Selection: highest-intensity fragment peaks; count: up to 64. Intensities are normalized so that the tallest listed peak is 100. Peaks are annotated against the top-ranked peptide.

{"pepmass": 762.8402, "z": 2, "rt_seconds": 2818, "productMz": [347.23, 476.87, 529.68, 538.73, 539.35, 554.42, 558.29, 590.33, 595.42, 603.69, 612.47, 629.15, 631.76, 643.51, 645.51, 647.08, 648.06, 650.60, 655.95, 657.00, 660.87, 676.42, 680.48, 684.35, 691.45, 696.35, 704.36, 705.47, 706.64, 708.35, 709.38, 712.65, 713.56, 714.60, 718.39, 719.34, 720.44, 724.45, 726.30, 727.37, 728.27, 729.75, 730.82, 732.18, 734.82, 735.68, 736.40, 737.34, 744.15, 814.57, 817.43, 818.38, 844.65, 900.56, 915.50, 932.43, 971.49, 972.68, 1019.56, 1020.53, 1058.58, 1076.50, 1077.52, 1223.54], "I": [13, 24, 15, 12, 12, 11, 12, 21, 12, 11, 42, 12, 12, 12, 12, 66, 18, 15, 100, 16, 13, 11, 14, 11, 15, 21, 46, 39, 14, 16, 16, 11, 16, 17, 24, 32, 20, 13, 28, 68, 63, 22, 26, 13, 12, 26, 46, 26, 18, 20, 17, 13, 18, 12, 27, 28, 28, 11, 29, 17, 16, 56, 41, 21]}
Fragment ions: 347.23 = y3+; 590.33 = y4+; 704.36 = y5+; 817.43 = y6+; 932.43 = y7+; 1019.56 = y8+; 1076.50 = y9+; 1223.54 = y10+; 612.47 = y10++; 655.95 = y11++; 708.35 = b7+; 1020.53 = y8+ isotope; 1077.52 = y9+ isotope
Possible identities:
  TLSFGSDLNY[Phospho]ATR, secure, 98%
Molecular formula: C63H98N17O25P | Monoisotopic mass: 1523.6657 Da | Share of listed intensity explained: 30% | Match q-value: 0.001 | Source protein: Eukaryotic translation initiation factor 3 subunit A (EIF3A, Q14152) | Location: 490-502 | Organism: Homo sapiens | Observed mass: 1523.666 Da

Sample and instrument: The sample was taken from Homo sapiens. Recorded for this sample: strain: HEK293 SHP2 knockout; material: cells; genotype: SHP2 C459S/D425A substrate-trapping mutant; treatment: EGF; extract: global, PT66 phosphotyrosine antibody and PolyMAC enrichment. Enzyme: trypsin. Fragmentation was carried out by CID, with LTQ Orbitrap Velos as the instrument. Fragment tolerance: 0.5 m/z.